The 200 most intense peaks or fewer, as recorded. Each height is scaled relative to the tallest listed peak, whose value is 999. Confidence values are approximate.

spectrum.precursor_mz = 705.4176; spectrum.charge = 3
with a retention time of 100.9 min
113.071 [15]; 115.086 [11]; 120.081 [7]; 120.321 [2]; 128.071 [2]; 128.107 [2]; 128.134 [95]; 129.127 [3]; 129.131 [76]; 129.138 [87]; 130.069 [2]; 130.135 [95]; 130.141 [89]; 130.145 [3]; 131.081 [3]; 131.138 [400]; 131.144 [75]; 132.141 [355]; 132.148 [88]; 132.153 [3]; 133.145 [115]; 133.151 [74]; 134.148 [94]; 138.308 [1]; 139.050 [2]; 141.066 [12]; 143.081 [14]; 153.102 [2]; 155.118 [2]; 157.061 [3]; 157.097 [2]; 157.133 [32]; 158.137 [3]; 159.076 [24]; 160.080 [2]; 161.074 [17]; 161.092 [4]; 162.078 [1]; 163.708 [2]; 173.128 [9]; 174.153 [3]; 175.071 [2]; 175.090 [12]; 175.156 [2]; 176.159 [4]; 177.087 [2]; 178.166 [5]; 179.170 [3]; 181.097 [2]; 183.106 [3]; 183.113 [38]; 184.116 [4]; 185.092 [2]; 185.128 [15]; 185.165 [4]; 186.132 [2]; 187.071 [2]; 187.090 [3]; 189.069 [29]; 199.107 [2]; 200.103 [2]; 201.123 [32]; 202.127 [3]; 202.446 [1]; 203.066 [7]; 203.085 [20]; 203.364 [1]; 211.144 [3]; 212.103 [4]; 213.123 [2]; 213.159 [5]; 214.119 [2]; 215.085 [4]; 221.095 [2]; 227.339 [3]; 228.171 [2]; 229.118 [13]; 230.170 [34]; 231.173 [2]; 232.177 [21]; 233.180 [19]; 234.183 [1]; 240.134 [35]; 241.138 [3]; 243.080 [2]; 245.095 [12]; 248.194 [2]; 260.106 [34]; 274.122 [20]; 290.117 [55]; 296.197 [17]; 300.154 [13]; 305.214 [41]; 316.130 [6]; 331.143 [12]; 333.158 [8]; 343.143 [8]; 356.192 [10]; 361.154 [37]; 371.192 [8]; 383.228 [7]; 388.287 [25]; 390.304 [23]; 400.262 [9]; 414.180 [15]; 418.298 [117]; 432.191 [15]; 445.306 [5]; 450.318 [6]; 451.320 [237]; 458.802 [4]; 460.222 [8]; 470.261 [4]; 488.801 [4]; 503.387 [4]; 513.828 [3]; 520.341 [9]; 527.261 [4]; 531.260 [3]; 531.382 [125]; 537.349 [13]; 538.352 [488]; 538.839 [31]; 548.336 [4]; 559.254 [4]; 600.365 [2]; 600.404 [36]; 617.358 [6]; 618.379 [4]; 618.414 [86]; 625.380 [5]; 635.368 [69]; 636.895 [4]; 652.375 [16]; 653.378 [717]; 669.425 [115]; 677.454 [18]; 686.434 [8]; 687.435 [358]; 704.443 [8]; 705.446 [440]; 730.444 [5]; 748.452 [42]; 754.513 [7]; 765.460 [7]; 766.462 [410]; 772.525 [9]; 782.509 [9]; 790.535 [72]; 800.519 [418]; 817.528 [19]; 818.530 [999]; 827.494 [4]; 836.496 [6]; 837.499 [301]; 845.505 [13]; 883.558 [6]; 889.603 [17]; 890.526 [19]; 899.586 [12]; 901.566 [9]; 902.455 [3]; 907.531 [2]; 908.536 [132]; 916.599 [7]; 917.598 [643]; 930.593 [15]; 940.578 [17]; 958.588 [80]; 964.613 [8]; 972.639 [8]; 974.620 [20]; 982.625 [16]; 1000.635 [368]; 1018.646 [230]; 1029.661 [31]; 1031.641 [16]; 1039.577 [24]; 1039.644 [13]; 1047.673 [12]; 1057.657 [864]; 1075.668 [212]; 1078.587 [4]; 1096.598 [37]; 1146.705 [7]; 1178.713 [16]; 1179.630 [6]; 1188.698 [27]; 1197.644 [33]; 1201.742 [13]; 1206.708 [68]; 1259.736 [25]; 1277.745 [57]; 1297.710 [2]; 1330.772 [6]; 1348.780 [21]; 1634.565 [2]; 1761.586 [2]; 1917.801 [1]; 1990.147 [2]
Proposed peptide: [TMTpro]-IISSLVTGMAALDSK[TMTpro] - 99%
Mods: a TMTpro tag on the N-terminus and a TMTpro tag on K15
Formula: C81[13C]14H166N18[15N]4O28S
Precursor error: -0.2 ppm
Backbone bonds with an ion: 13 of 14
Taxon: Rattus norvegicus
Observed mass: 2113.231 Da
Termini: one end was not made by the enzyme
Order taken from the database: S4-L5
Fragment assignments: 115.086 is internal AA-CO | 128.134 is reporter ion | 129.127 is reporter ion | 129.131 is reporter ion | 129.138 is reporter ion | 130.135 is reporter ion | 130.141 is reporter ion | 130.145 is reporter ion | 131.081 is internal TG-CO | 131.138 is reporter ion | 131.144 is reporter ion | 132.141 is reporter ion | 132.148 is reporter ion | 132.153 is reporter ion | 133.145 is reporter ion | 133.151 is reporter ion | 134.148 is reporter ion | 141.066 is internal TG-H2O | 143.081 is internal AA | 157.061 is internal SS-H2O | 157.133 is internal AL-CO | 158.137 is internal AL-CO 13C | 159.076 is internal TG | 160.080 is internal TG 13C | 161.074 is internal GM-CO | 162.078 is internal GM-CO 13C | 173.128 is internal IS-CO | 175.071 is internal SS | 175.090 is internal MA-CO | 183.113 is internal IS-H2O | 184.116 is internal IS-H2O 13C | 185.128 is internal AL | 185.165 is internal LV-CO | 186.132 is internal AL 13C | 189.069 is internal GM | 201.123 is internal IS | 202.127 is internal IS 13C | 203.066 is internal DS | 203.085 is internal MA | 213.159 is internal LV | 229.118 is internal LD | 260.106 is internal GMA | 274.122 is internal MAA | 290.117 is internal TGM | 300.154 is internal ALD | 305.214 is whole tag | 331.143 is internal GMAA | 361.154 is internal TGMA | 371.192 is internal AALD | 390.304 is a1+ | 418.298 is b1+ | 451.320 is y1+ | 503.387 is a2+ | 520.341 is y2-H2O+ | 531.382 is b2+ | 538.352 is y2+ | 600.404 is b3-H2O+ | 618.414 is b3+ | 635.368 is y3-H2O+ | 653.378 is y3+ | 687.435 is b4-H2O+ | 748.452 is y4-H2O+ | 766.462 is y4+ | 790.535 is a5+ | 800.519 is b5-H2O+ | 818.530 is b5+ | 837.499 is y5+ | 889.603 is a6+ | 890.526 is y6-H2O+ | 899.586 is b6-H2O+ | 908.536 is y6+ | 917.598 is b6+ | 1000.635 is b7-H2O+ | 1018.646 is b7+ | 1039.577 is y7+ | 1047.673 is a8+ | 1057.657 is b8-H2O+ | 1075.668 is b8+ | 1078.587 is y8-H2O+ | 1096.598 is y8+ | 1178.713 is a9+ | 1179.630 is y9-H2O+ | 1188.698 is b9-H2O+ | 1197.644 is y9+ | 1206.708 is b9+ | 1259.736 is b10-H2O+ | 1277.745 is b10+ | 1330.772 is b11-H2O+ | 1348.780 is b11+

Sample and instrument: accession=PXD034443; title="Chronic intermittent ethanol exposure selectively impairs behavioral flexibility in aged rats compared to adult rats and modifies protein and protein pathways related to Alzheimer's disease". Organism: Rattus norvegicus. Sample conditions: material: hippocampus; time: aged (70 weeks old at start); tmt mix: ethanol gavage and water gavage rats; fraction: 2. Proteolysis was carried out with trypsin. Acquisition was done on Q Exactive HF.